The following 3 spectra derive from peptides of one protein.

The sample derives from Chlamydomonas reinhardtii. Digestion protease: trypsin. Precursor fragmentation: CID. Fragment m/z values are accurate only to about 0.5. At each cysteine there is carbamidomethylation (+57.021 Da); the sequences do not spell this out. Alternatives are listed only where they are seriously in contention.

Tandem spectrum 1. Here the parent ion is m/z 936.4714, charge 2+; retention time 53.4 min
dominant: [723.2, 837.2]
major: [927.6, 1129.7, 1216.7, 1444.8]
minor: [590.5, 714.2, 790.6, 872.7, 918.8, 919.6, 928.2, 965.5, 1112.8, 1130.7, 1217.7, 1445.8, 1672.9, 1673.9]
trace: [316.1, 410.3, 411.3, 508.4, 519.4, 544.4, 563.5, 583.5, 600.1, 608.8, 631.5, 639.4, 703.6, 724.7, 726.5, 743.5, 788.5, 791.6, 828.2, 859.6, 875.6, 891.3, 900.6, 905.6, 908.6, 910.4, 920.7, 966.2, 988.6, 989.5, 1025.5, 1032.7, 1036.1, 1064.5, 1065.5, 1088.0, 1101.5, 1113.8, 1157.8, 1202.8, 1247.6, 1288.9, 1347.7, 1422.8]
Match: QAPMPMSPLESLASSAVR
Assignment confidence: confident
Other candidates: none close
Explained peaks: 410.3: b(4)-H2O; 411.3: b(4)-NH3; 508.4: b(5)-NH3; 519.4: y(5); 590.5: y(6); 639.4: b(6)-NH3; 703.6: y(7); 723.2: y(14)++; 726.5: b(7)-NH3; 743.5: b(7); 788.5: y(15)++; 790.6: y(8); 791.6: y(8) isotope; 837.2: y(16)++; 872.7: y(17)++; 927.6: prec-H2O++; 1032.7: y(10); 1065.5: b(10)-NH3; 1129.7: y(11); 1130.7: y(11) isotope; 1216.7: y(12); 1217.7: y(12) isotope; 1347.7: y(13); 1422.8: b(14)-H2O; 1444.8: y(14); 1445.8: y(14) isotope; 1672.9: y(16); 1673.9: y(16) isotope

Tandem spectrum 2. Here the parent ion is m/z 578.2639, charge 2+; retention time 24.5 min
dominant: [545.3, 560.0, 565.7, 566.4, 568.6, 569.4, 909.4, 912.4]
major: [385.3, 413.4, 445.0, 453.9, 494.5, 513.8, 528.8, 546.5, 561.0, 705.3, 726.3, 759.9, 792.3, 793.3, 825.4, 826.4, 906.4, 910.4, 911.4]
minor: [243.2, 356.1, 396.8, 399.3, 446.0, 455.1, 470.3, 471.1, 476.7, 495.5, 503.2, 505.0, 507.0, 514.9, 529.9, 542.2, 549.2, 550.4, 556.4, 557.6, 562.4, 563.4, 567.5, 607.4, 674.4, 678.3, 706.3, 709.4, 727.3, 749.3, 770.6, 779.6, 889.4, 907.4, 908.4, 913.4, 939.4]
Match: VM(ox)CAAMLDTK
Assignment confidence: confident
Other candidates: none close
Explained peaks: 528.8: y(9)++; 549.2: b(5); 569.4: prec-H2O++; 607.4: y(5); 678.3: y(6); 749.3: y(7); 908.4: b(8); 909.4: y(8); 910.4: y(8) isotope

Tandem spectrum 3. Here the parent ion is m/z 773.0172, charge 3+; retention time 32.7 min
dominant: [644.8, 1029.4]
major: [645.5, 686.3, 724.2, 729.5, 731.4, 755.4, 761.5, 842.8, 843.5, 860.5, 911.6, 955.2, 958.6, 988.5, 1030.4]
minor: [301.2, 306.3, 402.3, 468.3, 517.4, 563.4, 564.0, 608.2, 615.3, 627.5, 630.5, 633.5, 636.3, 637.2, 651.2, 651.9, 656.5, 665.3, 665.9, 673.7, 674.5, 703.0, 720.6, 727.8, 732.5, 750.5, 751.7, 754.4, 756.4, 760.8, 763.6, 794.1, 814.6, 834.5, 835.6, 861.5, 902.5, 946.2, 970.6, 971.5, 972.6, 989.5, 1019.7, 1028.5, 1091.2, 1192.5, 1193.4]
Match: FNFSHGSHDYHQETLDNLR
Assignment confidence: confident
Other candidates: none close
Explained peaks: 402.3: y(3); 517.4: y(4); 563.4: y(9)++ or b(14)+++; 608.2: y(15)+++; 615.3: b(5)-H2O; 630.5: y(5); 644.8: y(10)++; 656.5: b(11)-H2O++; 665.3: b(11)++; 686.3: y(17)+++; 724.2: y(18)+++; 729.5: b(12)++; 731.4: y(6); 732.5: y(6) isotope; 794.1: b(13)++; 814.6: y(13)++; 835.6: b(14)-H2O++; 842.8: y(14)++; 860.5: y(7); 861.5: y(7) isotope; 911.6: y(15)++; 955.2: y(16)++; 958.6: b(16)++; 970.6: y(8)-H2O; 971.5: y(8)-NH3; 972.6: y(8)-NH3 isotope; 988.5: y(8); 989.5: y(8) isotope; 1028.5: y(17)++; 1029.4: b(9); 1030.4: b(9) isotope; 1192.5: b(10); 1193.4: b(10) isotope

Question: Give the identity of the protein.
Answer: Pyruvate kinase (CHLRE_12g533550v5, A8IVR6).

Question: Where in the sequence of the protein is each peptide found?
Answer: FNFSHGSHDYHQETLDNLR (49-67), VMCAAMLDTK (75-84), QAPMPMSPLESLASSAVR (369-386).

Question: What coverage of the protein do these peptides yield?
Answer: 47 of its 508 residues (9%).